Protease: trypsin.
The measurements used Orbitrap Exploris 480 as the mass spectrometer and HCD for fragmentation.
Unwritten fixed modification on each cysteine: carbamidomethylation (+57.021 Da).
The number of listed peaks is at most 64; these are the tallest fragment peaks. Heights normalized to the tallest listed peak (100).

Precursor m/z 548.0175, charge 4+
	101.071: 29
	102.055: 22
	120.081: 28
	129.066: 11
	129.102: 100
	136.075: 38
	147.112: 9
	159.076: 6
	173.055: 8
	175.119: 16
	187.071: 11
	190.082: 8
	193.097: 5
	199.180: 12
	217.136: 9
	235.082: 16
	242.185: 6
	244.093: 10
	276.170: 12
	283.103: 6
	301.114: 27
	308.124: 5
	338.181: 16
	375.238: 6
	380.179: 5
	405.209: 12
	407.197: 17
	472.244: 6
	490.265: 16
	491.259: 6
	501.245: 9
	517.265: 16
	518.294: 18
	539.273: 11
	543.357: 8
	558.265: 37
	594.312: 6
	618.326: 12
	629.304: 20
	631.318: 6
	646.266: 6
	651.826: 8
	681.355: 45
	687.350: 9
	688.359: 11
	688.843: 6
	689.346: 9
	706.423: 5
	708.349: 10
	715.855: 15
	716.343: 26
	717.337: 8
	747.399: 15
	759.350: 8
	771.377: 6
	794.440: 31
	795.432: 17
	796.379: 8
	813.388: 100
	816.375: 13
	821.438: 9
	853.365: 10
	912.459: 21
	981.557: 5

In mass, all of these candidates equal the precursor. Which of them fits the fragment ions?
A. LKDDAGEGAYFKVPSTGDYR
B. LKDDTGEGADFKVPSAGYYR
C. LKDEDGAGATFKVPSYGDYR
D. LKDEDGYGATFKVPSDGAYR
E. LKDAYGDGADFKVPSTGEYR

The peptide is LKDDTGEGADFKVPSAGYYR (B). Count of matched b and y ions: 4 for A, 18 for B, 3 for C, 3 for D and 4 for E.

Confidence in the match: 99%
Annotation: 101.071 (internal-GA-CO), 102.055 (Imm-E), 120.081 (Imm-F), 129.066 (internal-GA), 136.075 (Imm-Y), 159.076 (internal-TG), 175.119 (y1), 187.071 (internal-GE), 242.185 (b2), 244.093 (internal-GEG), 276.170 (internal-FK), 338.181 (y2), 375.238 (internal-FKV), 380.179 (b7++), 407.197 (y7++), 472.244 (b4), 490.265 (internal-DFKV), 501.245 (y3), 558.265 (y4), 594.312 (y10++), 629.304 (y5), 651.826 (y11++), 687.350 (y12++), 688.843 (b13++), 689.346 (b13++ 13C), 715.855 (y13++), 759.350 (b7), 771.377 (y14-H2O++), 813.388 (y7), 816.375 (b8), 912.459 (y8)